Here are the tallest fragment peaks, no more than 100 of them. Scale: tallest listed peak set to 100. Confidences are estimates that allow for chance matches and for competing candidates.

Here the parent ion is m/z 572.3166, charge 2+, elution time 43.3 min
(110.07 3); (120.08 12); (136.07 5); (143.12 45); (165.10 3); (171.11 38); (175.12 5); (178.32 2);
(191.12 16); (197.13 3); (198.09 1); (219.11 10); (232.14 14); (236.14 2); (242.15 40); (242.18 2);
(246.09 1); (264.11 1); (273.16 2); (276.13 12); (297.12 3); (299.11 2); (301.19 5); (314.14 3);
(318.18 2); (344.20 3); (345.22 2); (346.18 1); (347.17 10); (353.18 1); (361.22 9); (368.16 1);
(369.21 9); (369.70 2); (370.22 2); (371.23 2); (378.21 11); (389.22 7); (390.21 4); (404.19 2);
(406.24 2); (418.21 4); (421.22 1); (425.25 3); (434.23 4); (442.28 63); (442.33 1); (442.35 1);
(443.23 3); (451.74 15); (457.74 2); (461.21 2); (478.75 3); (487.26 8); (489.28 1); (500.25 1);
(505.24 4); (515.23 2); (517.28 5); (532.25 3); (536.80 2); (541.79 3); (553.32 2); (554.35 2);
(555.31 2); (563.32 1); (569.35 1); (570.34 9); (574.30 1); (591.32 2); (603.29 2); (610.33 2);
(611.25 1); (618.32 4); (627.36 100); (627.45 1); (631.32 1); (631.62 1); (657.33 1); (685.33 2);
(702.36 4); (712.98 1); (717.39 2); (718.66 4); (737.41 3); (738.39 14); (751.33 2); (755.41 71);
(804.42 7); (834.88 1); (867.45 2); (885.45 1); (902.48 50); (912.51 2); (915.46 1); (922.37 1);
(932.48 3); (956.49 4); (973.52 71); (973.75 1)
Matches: {"AVAFQGQPLGR": 0.99}
Elemental formula: C51H82N16O14
Precursor mass error: -0.9 ppm
Share of listed intensity explained: 83%
Cleavages seen: 10 of 10
Precursor neutral mass: 1142.619 Da
Fragment matches: y1 (175.12); y2 (232.14); y3 (345.22); y4 (442.28); y5 (570.34); y6 (627.36); y7 (755.41); y7^2 (378.21); y8 (902.48); y8^2 (451.74); y9 (973.52); y9^2 (487.26); y10^2 (536.80); b2 (171.11); b3 (242.15); b4 (389.22); b5 (517.28); b6 (574.30); b7 (702.36); y4-NH3 (425.25); y6-NH3 (610.33); y7-NH3 (738.39); y8-NH3 (885.45); y8-NH3^2 (443.23); y9-NH3 (956.49); y9-NH3^2 (478.75); b5-NH3 (500.25); b7-NH3 (685.33); a2 (143.12); a4 (361.22); a5 (489.28); int(AF-CO) (191.12); int(AF) (219.11); int(FQ) (276.13); int(QGQ) (314.14); int(VAF) (318.18); int(AFQ) (347.17); int(AFQG) (404.19); int(FQGQ) (461.21); F immonium (120.08)

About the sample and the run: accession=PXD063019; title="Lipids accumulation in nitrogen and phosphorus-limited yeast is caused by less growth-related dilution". The study's record names Yarrowia lipolytica and Rhodotorula toruloides. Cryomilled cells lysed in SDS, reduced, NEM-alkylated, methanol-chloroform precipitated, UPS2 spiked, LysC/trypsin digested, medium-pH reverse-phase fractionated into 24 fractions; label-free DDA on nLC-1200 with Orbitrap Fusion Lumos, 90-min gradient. The sample: strain: IFO0880; material: cells; method: label-free data-dependent acquisition, Orbitrap Fusion Lumos. The proteins underwent trypsin digestion. Fragmented using HCD.